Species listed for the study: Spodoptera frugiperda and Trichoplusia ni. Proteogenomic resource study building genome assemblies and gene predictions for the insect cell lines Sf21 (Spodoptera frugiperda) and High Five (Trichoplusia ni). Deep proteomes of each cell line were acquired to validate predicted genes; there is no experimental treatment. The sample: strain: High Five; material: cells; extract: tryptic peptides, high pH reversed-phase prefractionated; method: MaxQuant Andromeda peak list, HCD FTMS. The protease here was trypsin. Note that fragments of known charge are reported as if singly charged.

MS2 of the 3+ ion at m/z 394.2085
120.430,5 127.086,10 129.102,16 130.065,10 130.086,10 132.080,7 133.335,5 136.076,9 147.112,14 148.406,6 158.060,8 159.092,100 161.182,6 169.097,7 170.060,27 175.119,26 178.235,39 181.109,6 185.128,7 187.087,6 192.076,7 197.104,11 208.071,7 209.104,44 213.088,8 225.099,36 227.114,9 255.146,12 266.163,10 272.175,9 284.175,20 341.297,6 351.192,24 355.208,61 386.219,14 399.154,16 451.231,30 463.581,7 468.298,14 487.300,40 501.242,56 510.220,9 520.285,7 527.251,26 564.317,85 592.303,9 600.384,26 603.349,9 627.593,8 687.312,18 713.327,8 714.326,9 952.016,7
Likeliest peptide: KPDGEWIAHK [confident, 99%]
Formula: C54H81N15O15
Calculated monoisotopic mass: 1179.6037 Da
Error: +0.0 ppm
Bonds covered: 5 of 9
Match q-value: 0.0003
Protein match: Methanethiol oxidase (LOC113496966, A0A7E5VV14)
Taxon: Trichoplusia ni
Identified fragments: 129.102 = y1-H2O, 130.086 = y1-NH3, 147.112 = y1, 159.092 = W immonium, 266.163 = y2-H2O, 284.175 = y2, 355.208 = y3, 399.154 = PDGE internal, 468.298 = y4, 510.220 = b5-NH3, 527.251 = b5, 713.327 = b6